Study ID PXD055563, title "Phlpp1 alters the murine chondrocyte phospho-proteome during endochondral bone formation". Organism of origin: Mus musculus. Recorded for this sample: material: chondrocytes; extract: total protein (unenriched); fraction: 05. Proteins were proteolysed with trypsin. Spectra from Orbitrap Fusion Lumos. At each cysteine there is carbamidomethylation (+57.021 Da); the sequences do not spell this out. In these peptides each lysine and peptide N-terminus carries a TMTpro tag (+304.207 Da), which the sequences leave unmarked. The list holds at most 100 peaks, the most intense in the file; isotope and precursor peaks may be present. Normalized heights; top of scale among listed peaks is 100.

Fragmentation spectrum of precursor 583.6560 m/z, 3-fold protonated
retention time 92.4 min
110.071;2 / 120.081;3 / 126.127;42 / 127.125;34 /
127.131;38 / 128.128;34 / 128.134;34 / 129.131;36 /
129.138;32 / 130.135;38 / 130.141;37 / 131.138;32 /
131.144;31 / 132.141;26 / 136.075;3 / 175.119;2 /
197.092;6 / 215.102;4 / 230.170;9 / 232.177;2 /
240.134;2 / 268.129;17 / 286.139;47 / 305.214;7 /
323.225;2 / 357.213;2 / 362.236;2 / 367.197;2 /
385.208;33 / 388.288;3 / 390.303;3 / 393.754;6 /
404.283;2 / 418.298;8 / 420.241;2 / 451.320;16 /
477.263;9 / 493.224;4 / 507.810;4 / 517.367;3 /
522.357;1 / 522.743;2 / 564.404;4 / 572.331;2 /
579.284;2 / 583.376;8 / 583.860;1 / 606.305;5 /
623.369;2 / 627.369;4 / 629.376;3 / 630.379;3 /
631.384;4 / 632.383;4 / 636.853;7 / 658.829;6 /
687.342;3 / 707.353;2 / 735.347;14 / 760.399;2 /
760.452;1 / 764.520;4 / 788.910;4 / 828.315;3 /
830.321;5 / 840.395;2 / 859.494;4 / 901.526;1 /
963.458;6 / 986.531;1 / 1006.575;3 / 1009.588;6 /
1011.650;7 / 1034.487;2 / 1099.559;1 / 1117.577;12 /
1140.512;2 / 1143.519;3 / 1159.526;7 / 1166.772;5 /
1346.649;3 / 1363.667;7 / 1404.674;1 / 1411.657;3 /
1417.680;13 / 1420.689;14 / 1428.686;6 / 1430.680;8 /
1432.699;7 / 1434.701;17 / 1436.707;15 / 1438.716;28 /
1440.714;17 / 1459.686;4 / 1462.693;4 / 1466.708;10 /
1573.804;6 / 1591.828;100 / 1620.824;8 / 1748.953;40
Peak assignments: 451.32 y1 +K | 564.40 y2 +I | 764.52 y4 +SL | 901.53 y5 +D(na) | 507.81 y6++ +L | 572.33 y7++ +E | 636.85 y8++ +E | 362.24 b1 +G | 477.26 b2 +D | 606.31 b3 +E | 735.35 b4 +E | 707.35 a4 | 1748.95 parent | 305.21 cleaved tag | 126.13 tag reporter | 127.13 tag reporter | 127.13 tag reporter | 128.13 tag reporter | 128.13 tag reporter | 129.13 tag reporter | 129.14 tag reporter | 130.14 tag reporter | 130.14 tag reporter | 131.14 tag reporter | 131.14 tag reporter | 132.14 tag reporter
Possible peptides:
- GDEELDSLIK, carrying a sodium ion in place of a proton (+21.982 Da) at an undetermined site (0.40)
- something else (0.60)
Neutral mass: 1747.946 Da